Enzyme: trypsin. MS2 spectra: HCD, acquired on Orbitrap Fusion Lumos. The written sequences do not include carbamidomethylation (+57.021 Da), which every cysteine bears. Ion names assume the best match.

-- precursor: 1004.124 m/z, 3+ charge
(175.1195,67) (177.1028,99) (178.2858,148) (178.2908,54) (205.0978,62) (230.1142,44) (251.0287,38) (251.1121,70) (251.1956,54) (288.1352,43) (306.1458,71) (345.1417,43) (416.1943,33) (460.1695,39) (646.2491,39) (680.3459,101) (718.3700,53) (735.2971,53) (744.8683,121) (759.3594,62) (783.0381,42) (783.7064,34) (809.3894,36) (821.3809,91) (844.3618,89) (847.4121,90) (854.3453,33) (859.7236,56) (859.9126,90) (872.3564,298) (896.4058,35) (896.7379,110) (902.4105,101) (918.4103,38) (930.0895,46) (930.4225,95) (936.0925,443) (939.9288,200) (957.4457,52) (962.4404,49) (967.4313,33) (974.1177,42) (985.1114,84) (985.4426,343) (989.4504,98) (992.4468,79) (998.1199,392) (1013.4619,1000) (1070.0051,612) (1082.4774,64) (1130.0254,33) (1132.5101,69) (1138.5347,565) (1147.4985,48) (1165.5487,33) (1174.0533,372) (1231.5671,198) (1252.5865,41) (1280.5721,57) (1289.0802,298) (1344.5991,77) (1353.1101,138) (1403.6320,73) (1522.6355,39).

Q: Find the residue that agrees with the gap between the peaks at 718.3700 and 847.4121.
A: The gap amounts to 129.0421; the matching residue is glutamate (E) at residue mass 129.0426.

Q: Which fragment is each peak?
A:
ion	m/z
y1	175.1195
y6	718.3700
y7	847.4121
y8	962.4404
y11^2	680.3459
y12^2	744.8683
y13^2	809.3894
y14^2	859.9126
y15^2	939.9288
y16^2	1013.4619
y17^2	1070.0051
y18^2	1138.5347
y19^2	1174.0533
y20^2	1231.5671
y21^2	1289.0802
y22^2	1353.1101
y22^3	902.4105
y23^2	1403.6320
y23^3	936.0925
y24^3	985.1114
b2	205.0978
b3	306.1458
b7	735.2971
b8	872.3564
b9	985.4426
b10	1132.5101
b13	1522.6355
b18^2	1082.4774
y18-NH3^2	1130.0254
y19-NH3^2	1165.5487
y21-NH3^2	1280.5721
y22-NH3^2	1344.5991
b3-H2O	288.1352
b4-H2O	416.1943
b6-H2O	646.2491
b8-H2O	854.3453
b9-H2O	967.4313
a2	177.1028
a8	844.3618
a9	957.4457
parent-H2O^3	998.1199
internal TQ	230.1142
internal TQD	345.1417
internal TQDD	460.1695

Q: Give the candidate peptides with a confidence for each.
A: GFTQDDAHIFCTEEQIRDEVNGCIR - high